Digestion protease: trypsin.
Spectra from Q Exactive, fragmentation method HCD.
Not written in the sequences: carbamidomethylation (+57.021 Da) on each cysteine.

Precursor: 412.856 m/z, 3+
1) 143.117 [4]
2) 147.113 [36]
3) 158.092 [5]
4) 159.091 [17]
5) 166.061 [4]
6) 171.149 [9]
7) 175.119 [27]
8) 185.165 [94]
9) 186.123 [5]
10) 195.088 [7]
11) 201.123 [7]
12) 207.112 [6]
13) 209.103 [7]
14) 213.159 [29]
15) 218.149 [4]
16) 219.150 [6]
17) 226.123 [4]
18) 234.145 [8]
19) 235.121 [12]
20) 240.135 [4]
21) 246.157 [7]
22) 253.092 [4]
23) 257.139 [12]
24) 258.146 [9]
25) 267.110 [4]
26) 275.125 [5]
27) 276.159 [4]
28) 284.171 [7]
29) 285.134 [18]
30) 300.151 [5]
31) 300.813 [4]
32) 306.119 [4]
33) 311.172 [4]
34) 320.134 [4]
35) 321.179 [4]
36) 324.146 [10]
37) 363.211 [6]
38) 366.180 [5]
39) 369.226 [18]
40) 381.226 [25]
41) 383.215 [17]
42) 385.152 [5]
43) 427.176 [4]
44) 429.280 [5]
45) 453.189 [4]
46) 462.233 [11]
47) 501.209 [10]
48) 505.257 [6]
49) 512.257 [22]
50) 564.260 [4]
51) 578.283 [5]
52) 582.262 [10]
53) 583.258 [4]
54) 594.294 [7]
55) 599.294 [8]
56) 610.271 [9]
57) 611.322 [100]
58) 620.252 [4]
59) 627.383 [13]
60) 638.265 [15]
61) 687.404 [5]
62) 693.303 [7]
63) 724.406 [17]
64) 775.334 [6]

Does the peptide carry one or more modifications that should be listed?
Nope.

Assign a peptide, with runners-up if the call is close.
HFSEHHWEK
ID confidence: very high, 99%

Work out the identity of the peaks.
y1 at 147.11 | imm. W at 159.09 | a2 at 257.14 | y2-H2O at 258.15 | y2 at 276.16 | b2 at 285.13 | y4(2+) at 300.15 | internal-HWE at 453.19 | y3 at 462.23 | b4 at 501.21 | y4-NH3 at 582.26 | y4 at 599.29 | a5 at 610.27 | b5-H2O at 620.25 | b5 at 638.27 | b6 at 775.33

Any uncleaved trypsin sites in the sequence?
None were missed.

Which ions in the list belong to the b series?
b2, b4, b5 and b6.

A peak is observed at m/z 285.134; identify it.
At m/z 285.134: b2, corresponding to the first 2 residues (HF), charge 1+.

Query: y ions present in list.
y1, y2, y3 and y4.